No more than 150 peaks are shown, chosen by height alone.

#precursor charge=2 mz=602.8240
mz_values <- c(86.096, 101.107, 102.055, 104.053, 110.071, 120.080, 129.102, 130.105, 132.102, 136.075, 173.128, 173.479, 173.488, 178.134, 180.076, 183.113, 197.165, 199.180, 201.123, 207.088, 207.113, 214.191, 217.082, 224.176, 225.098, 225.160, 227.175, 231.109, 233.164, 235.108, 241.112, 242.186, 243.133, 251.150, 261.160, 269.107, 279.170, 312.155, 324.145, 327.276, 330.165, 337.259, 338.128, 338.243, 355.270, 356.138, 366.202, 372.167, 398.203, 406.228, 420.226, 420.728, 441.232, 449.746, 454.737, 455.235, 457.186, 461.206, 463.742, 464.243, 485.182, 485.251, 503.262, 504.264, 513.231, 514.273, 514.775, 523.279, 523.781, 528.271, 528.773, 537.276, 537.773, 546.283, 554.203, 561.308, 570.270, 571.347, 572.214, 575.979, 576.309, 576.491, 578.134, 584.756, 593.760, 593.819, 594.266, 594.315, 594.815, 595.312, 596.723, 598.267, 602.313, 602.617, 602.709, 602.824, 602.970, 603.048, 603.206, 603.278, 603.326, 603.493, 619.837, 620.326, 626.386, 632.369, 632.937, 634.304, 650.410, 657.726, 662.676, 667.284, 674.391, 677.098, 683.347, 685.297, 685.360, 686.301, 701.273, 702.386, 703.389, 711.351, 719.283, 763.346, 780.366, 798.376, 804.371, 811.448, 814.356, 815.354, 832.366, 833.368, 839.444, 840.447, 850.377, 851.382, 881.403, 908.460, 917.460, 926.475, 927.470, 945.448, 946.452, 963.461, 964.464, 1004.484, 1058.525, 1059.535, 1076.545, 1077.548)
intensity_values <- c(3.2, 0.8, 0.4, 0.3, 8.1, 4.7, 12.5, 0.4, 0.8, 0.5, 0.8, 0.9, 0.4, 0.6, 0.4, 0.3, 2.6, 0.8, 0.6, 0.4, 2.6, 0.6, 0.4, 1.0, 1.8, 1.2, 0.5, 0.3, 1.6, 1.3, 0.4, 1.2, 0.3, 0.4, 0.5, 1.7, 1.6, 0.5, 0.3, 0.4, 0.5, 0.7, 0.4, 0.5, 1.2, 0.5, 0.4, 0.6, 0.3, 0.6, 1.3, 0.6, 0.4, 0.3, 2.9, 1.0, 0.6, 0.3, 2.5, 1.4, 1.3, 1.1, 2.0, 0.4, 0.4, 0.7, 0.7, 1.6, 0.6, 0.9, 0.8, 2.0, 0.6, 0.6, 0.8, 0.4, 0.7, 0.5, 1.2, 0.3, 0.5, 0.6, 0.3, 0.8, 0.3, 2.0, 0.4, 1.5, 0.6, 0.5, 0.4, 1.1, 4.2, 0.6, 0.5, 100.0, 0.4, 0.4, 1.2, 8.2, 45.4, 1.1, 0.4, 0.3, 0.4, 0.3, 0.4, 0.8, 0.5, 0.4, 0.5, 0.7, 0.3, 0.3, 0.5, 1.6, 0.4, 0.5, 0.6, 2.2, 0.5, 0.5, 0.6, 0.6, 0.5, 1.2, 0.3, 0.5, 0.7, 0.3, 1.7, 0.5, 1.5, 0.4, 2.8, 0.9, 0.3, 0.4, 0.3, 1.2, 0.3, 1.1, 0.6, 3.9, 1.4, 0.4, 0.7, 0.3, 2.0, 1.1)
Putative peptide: KLISEMHSFI
Reliability: 99%
Modified residues: none; Mass error: +1.1 ppm; Bond coverage: 9 of 9; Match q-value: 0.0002; Observed mass: 1203.633 Da; Order taken from the database: none
Peak labels:
  132.102 y1
  279.170 y2
  366.202 y3
  503.262 y4
  634.304 y5
  763.346 y6
  850.377 y7
  963.461 y8
  1076.545 y9
  242.186 b2
  355.270 b3
  571.347 b5
  702.386 b6
  839.444 b7
  420.226 b7++
  926.475 b8
  463.742 b8++
  537.276 b9++
  261.160 y2-H2O
  485.251 y4-H2O
  832.366 y7-H2O
  945.448 y8-H2O
  1058.525 y9-H2O
  224.176 b2-H2O
  225.160 b2-NH3
  337.259 b3-H2O
  338.243 b3-NH3
  685.360 b6-NH3
  908.460 b8-H2O
  454.737 b8-H2O++
  528.271 b9-H2O++
  101.107 a1
  214.191 a2
  327.276 a3
  674.391 a6
  811.448 a7
  593.819 p-H2O++
  602.824 p++
  173.128 internal IS-CO
  183.113 internal IS-H2O
  199.180 internal LI-CO
  201.123 internal IS
  207.088 internal HS-H2O
  207.113 internal SF-CO
  217.082 internal SE
  225.098 internal HS
  227.175 internal LI
  235.108 internal SF
  241.112 internal MH-CO
  269.107 internal MH
  312.155 internal ISE-H2O
  330.165 internal ISE
  338.128 internal MHS-H2O
  356.138 internal MHS
  372.167 internal HSF
  461.206 internal ISEM
  485.182 internal SEMH
  86.096 L/I immonium
  102.055 E immonium
  104.053 M immonium
  110.071 H immonium
  120.080 F immonium
  420.728 b7++ iso1
  455.235 b8-H2O++ iso1
  464.243 b8++ iso1
  504.264 y4 iso1
  528.773 b9-H2O++ iso1
  537.773 b9++ iso1
  703.389 b6 iso1
  833.368 y7-H2O iso1
  840.447 b7 iso1
  851.382 y7 iso1
  927.470 b8 iso1
  946.452 y8-H2O iso1
  964.464 y8 iso1
  1059.535 y9-H2O iso1
  1077.548 y9 iso1

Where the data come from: The sample derives from Homo sapiens. Recorded for this sample: run type: fraction series; strain: SK-N-MC expressing HLA-A*02:01; material: cells; health: Ewing sarcoma; treatment: interferon gamma; dose: 100 IU/mL; time: 24 h; extract: HLA class I peptides (bb7.2 immunoprecipitation); fraction: 6. The samples were not digested with a protease. Run on Orbitrap Fusion, fragmented with HCD.